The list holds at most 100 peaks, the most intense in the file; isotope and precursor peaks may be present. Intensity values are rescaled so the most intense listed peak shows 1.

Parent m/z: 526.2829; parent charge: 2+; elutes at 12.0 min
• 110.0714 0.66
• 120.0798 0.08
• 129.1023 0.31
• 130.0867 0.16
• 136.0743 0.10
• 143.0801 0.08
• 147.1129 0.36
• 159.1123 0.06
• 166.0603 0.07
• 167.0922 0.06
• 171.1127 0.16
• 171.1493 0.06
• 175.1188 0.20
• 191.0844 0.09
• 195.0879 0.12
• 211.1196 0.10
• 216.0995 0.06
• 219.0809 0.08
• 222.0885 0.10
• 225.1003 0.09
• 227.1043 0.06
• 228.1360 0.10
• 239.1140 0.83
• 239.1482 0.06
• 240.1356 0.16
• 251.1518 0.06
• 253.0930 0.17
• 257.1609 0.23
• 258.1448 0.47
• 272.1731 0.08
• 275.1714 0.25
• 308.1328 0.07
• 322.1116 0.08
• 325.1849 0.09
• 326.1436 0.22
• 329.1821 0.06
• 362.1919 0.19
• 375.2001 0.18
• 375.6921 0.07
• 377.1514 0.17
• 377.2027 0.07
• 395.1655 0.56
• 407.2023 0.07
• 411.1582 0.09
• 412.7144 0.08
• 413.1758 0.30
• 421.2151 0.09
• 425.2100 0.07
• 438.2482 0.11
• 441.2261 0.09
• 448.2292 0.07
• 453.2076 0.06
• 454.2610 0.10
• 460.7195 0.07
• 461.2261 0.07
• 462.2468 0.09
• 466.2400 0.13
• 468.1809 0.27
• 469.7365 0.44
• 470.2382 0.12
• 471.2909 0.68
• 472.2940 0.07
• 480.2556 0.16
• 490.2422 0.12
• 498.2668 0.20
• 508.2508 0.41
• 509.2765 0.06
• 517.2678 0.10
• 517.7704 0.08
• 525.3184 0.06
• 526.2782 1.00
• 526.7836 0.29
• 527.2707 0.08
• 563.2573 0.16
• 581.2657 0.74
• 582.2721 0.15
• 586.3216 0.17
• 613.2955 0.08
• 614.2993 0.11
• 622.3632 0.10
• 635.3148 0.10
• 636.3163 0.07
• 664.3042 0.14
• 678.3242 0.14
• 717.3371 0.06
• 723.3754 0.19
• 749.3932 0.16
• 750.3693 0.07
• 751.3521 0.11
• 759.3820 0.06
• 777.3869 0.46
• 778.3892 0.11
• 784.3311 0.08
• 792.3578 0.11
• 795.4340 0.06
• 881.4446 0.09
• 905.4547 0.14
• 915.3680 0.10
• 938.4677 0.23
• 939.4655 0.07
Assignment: LGGTHDPVQK, 0.99
Modified residues: none
Calculated mass: 1050.5458 Da
Precursor error: +5.2 ppm
Share of listed intensity explained: 62%
Precursor neutral mass: 1050.551 Da
Peptide ends: one end was not made by the enzyme
Stretches of unproven order: none
Peak labels: precursor^2 526.2782 | internal-TH 239.1140 | b6 581.2657 | y4 471.2909 | Imm-H 110.0714 | y2-NH3 258.1448 | b8 777.3869 | y9^2 469.7365 | y1 147.1129 | y1-H2O 129.1023 | precursor^2 M+1 526.7836 | y2 275.1714 | y2-H2O 257.1609 | y9 938.4677 | y6^2 362.1919 | y6 723.3754 | internal-HD 253.0930 | y5 586.3216 | b6-H2O 563.2573 | b2 171.1127 | a8 749.3932 | y1-NH3 130.0867 | b6 M+1 582.2721 | b9 905.4547 | b7 678.3242 | b5 466.2400 | y9^2 M+1 470.2382 | b8 M+1 778.3892 | a5 438.2482 | b3 228.1360 | internal-TH-CO 211.1196 | precursor-H2O^2 517.2678 | y4-NH3 454.2610 | y8^2 441.2261 | internal-GTHD 411.1582 | y8 881.4446 | internal-PVQ 325.1849 | y7^2 412.7144 | precursor-H2O^2 M+1 517.7704 | y4 M+1 472.2940 | y9-NH3^2 461.2261 | b5-H2O 448.2292 | y9 M+1 939.4655 | internal-GGT 216.0995 | b8-H2O 759.3820 | b4 329.1821

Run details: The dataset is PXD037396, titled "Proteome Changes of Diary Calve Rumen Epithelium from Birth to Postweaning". Derived from Bos taurus. Recorded for this sample: strain: Holstein; material: rumen epithelium. Peptides were produced with trypsin as the protease. Data were collected with HCD fragmentation on Q Exactive HF.